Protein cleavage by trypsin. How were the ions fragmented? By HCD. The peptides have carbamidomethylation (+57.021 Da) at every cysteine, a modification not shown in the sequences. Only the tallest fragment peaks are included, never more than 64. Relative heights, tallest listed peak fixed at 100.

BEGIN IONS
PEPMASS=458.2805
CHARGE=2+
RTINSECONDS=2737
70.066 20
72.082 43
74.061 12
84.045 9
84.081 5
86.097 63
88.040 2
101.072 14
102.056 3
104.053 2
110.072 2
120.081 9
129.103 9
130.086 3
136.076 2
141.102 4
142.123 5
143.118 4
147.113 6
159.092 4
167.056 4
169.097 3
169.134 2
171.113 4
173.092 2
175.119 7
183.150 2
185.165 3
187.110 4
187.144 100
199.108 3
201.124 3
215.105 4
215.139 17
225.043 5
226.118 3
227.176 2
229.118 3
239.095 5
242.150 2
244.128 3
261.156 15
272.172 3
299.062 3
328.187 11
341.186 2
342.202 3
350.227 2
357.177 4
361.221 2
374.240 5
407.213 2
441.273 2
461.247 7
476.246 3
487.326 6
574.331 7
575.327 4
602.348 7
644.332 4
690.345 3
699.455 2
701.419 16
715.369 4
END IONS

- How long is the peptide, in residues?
  8 residues in total.

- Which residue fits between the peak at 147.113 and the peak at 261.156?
  The gap is 114.043, which matches asparagine (N), residue mass 114.043.

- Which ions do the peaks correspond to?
  72.082 = V immonium, 74.061 = a1, 84.081 = K-NH3 immonium, 86.097 = L/I immonium, 88.040 = D immonium, 129.103 = y1-H2O, 130.086 = y1-NH3, 147.113 = y1, 187.144 = a2, 201.124 = DL-CO internal, 215.139 = b2, 227.176 = LL internal, 229.118 = DL internal, 244.128 = y2-NH3, 261.156 = y2, 328.187 = IVD internal, 342.202 = DLL internal, 374.240 = y3, 441.273 = IVDL internal, 487.326 = y4, 602.348 = y5, 701.419 = y6

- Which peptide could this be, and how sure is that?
  TIVDLLNK [very strong]

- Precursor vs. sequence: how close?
  The theoretical value, m/z 458.2791, yields a relative error of +3.0 ppm.

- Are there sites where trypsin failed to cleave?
  Missed cleavages: none.

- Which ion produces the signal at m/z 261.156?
  The peak at m/z 261.156 comes from y2, that is, the last 2 residues (NK), charge 1+.